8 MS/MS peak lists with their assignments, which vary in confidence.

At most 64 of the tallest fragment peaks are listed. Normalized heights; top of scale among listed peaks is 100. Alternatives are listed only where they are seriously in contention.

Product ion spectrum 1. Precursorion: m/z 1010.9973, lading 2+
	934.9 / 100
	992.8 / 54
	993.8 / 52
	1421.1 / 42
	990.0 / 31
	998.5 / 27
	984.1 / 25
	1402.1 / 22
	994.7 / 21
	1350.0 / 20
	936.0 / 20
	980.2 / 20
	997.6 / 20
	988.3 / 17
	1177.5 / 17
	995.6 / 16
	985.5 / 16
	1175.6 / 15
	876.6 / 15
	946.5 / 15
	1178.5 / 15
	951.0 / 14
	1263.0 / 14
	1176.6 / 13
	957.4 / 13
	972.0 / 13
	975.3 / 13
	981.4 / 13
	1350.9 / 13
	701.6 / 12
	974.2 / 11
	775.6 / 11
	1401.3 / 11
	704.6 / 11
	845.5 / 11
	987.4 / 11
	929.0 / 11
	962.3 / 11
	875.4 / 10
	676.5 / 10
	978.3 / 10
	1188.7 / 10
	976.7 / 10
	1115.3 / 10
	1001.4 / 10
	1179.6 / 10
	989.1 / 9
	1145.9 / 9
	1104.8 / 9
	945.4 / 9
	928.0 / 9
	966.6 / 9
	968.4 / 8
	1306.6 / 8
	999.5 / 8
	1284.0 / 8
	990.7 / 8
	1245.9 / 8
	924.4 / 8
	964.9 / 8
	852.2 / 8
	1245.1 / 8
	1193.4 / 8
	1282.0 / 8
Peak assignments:
704.6,y6
775.6,y7 +A
876.6,y8 +T
990.0,y9 +L
1104.8,y10 +D
1263.0,y12 +SA
1350.0,y13 +S
1421.1,y14 +A
1145.9,b12
1245.1,y12-H2O
1350.9,y13 13C
Top candidate: NEGNSVASSADLTASELVTR (probable, 90%)
Cleavages seen: 8 of 19; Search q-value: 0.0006

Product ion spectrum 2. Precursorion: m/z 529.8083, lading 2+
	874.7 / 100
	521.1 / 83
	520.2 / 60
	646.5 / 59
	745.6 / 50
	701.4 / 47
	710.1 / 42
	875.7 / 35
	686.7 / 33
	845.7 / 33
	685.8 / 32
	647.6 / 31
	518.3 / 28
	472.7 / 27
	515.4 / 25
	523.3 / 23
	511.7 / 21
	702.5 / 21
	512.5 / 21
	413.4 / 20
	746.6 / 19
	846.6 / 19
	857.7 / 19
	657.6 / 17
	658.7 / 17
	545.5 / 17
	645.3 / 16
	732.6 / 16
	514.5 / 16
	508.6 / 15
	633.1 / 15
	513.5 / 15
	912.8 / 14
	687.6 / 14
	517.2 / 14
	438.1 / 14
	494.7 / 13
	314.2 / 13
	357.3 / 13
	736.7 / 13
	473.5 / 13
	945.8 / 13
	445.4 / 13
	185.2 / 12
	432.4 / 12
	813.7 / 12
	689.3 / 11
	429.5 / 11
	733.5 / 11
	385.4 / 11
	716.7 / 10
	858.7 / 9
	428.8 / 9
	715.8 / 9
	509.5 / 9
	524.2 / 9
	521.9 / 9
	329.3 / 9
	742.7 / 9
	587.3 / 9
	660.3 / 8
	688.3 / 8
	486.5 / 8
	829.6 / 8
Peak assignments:
432.4,y4
545.5,y5 +L
646.5,y6 +T
745.6,y7 +V
874.7,y8 +E
438.1,y8(2+)
945.8,y9 +A
185.2,b2 +LA
314.2,b3 +E
413.4,b4 +V
514.5,b5 +T
742.7,b7 +LD
813.7,b8 +A
912.8,b9 +V
385.4,a4
521.1,p-H2O(2+)
647.6,y6 13C
746.6,y7 13C
875.7,y8 13C
Top candidate: LAEVTLDAVK (confident, 99%)
Cleavages seen: 9 of 9; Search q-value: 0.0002

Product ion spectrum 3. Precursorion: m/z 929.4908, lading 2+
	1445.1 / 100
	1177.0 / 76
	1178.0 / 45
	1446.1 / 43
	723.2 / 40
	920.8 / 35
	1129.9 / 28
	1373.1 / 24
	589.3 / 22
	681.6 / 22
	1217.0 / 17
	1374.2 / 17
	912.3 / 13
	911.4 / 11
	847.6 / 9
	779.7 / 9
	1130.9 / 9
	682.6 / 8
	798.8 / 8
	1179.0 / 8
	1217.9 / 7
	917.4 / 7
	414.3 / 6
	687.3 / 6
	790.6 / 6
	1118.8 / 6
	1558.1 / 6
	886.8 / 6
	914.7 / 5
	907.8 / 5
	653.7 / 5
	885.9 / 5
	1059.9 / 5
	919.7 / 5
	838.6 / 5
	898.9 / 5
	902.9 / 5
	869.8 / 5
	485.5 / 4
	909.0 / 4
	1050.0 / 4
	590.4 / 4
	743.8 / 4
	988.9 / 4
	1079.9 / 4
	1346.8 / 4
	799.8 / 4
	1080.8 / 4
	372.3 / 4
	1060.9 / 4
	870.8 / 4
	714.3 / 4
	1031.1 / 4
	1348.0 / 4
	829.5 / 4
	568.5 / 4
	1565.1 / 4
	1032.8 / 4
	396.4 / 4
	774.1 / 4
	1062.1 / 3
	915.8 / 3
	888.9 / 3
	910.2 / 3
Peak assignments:
790.6,y8
919.7,y9 +E
1032.8,y10 +L
1129.9,y11 +P
1217.0,y12 +S
1445.1,y14 +PM
723.2,y14(2+)
1558.1,y15 +L
779.7,y15(2+)
396.4,b4-H2O
798.8,a8
920.8,p-H2O(2+)
1130.9,y11 13C
1217.9,y12 13C
1446.1,y14 13C
Top candidate: QTALPMSPLESLASSAVR (confident, 99%)
Cleavages seen: 7 of 17; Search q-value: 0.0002

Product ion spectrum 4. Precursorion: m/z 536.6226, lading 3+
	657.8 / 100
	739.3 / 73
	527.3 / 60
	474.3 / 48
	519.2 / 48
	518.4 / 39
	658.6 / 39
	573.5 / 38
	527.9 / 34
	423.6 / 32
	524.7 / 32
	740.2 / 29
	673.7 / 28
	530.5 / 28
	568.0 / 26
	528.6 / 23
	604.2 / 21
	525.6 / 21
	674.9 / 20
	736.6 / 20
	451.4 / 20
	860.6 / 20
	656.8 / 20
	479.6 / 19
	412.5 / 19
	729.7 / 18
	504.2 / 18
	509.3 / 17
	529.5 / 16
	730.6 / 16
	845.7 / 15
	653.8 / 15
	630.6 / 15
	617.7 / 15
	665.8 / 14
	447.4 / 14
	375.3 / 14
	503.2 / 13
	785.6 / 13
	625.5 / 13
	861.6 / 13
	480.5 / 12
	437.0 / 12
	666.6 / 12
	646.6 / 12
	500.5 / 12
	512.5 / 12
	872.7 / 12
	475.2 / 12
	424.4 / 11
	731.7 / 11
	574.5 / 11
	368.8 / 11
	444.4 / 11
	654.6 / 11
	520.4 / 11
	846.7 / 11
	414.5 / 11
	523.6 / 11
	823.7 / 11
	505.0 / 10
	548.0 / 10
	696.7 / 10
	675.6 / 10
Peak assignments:
375.3,y3 +DLK
474.3,y4 +V
573.5,y5 +V
736.6,y6 +Y
823.7,y7 +S
527.3,b5
785.6,b7 +EE
872.7,b8 +S
437.0,b8(2+)
518.4,b9(2+) +Y
568.0,b10(2+) +V
617.7,b11(2+) +V
412.5,b4 or y7(2+)
475.2,y4 13C
574.5,y5 13C
Top candidate: KIGIDEESYVVDLK (confident, 99%)
Cleavages seen: 6 of 13; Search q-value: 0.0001

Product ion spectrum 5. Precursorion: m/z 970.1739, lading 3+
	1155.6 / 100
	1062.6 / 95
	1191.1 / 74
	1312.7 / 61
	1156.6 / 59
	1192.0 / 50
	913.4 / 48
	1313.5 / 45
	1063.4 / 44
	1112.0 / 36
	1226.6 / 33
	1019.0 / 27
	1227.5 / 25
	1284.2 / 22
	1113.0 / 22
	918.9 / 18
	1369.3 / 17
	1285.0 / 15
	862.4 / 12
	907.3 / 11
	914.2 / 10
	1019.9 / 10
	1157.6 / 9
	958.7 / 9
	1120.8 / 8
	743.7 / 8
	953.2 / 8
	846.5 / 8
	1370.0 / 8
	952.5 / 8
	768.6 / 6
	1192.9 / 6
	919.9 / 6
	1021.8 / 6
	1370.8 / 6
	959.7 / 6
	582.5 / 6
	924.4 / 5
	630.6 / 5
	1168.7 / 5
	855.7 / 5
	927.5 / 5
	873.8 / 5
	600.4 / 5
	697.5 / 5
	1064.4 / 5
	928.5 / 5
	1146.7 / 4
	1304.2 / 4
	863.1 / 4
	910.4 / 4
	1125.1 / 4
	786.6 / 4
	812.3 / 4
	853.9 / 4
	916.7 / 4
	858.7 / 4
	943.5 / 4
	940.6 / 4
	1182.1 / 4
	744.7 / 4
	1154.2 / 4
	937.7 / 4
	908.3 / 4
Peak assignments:
1120.8,y9
918.9,y16(2+)
1019.0,y18(2+) +SL
1112.0,y20(2+) +VS
1226.6,y23(2+) +AAS
600.4,b7
786.6,b9 +SV
1168.7,b13-H2O
Top candidate: TALGDAASVSSLLTTTEAVVYDLPKEEK (probable, 90%)
Cleavages seen: 7 of 27; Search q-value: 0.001

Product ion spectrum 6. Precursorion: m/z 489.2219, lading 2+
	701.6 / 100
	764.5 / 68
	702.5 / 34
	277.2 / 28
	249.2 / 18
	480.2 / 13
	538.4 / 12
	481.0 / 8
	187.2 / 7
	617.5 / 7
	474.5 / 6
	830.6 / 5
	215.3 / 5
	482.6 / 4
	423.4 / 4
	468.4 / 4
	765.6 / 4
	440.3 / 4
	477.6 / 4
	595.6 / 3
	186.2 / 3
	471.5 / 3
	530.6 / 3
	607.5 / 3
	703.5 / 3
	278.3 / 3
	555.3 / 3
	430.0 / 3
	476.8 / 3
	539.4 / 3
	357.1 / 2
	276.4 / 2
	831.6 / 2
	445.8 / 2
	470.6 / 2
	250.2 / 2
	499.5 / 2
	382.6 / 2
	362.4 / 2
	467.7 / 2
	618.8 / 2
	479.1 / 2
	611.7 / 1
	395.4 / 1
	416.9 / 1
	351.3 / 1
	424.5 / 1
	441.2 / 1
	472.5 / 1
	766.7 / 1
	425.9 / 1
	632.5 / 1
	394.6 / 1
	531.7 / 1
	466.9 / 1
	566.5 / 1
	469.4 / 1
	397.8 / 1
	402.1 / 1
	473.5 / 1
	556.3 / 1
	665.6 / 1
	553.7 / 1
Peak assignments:
276.4,y2 +TR
423.4,y3 +F
538.4,y4 +D
701.6,y5 +Y
830.6,y6 +E
277.2,b2 +FE
440.3,b3 +Y
555.3,b4 +D
249.2,a2
480.2,p-H2O(2+)
424.5,y3 13C
441.2,b3 13C
539.4,y4 13C
556.3,b4 13C
702.5,y5 13C
831.6,y6 13C
Top candidate: FEYDFTR (confident, 99%)
Cleavages seen: 5 of 6; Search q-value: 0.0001

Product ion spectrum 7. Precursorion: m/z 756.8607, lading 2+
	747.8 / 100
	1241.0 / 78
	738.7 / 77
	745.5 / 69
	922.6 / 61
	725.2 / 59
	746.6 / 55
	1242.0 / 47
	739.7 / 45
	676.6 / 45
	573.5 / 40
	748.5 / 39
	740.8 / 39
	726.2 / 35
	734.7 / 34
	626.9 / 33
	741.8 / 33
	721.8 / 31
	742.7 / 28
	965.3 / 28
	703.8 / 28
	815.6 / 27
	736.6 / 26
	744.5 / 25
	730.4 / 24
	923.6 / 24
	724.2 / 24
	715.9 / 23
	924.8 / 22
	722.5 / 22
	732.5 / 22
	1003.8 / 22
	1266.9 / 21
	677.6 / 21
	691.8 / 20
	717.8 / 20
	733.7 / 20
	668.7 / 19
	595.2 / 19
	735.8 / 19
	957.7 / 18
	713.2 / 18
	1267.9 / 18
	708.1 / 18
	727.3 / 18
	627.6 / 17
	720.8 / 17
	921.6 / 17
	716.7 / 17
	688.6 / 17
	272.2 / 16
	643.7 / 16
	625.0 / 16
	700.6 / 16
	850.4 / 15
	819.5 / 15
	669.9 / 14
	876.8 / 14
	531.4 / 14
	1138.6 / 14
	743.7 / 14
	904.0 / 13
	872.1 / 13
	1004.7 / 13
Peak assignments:
676.6,y6
1138.6,y10
747.8,p-H2O(2+)
677.6,y6 13C
Top candidate: VM[Oxidation]QDM[Oxidation]LSPDFAVK (possible, 60%)

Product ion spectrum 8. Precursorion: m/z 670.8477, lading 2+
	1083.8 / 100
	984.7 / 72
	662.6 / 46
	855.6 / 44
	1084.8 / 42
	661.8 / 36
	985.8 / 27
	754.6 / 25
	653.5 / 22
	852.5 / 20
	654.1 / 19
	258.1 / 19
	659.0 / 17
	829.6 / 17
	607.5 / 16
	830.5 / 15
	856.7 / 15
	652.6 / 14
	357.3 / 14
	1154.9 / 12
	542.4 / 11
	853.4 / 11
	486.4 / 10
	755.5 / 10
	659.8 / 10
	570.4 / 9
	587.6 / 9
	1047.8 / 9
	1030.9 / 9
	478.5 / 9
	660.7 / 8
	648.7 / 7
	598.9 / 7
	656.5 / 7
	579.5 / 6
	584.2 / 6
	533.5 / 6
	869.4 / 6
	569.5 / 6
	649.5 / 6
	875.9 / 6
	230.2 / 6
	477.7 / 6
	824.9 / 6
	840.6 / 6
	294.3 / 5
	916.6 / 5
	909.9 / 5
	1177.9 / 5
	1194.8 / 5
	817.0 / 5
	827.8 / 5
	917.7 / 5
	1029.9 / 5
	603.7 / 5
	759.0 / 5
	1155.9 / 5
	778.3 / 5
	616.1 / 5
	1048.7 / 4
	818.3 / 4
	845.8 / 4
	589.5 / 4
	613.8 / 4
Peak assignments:
294.3,y2 +FK
478.5,y4 +AL
607.5,y5 +E
754.6,y6 +F
855.6,y7 +T
984.7,y8 +E
1083.8,y9 +V
542.4,y9(2+)
1154.9,y10 +A
357.3,b3 +WAV
486.4,b4 +E
587.6,b5 +T
1047.8,b9
1194.8,b10 +F
589.5,y5-H2O
533.5,y9-H2O(2+)
916.6,b8-H2O
230.2,a2
661.8,p-H2O(2+)
755.5,y6 13C
856.7,y7 13C
985.8,y8 13C
1048.7,b9 13C
1084.8,y9 13C
1155.9,y10 13C
Top candidate: WAVETFEALFK (confident, 99%)
Cleavages seen: 9 of 10; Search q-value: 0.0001

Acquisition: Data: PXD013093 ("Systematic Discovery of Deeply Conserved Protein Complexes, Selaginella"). The material is from Selaginella moellendorffii. Sample details: run type: fraction series; material: green tissue; extract: native protein extract, size exclusion chromatography; fraction: SEC fraction 20. Protease: trypsin. Spectra were acquired on Orbitrap Fusion Lumos. MS2 resolution: low (0.5 m/z tolerance).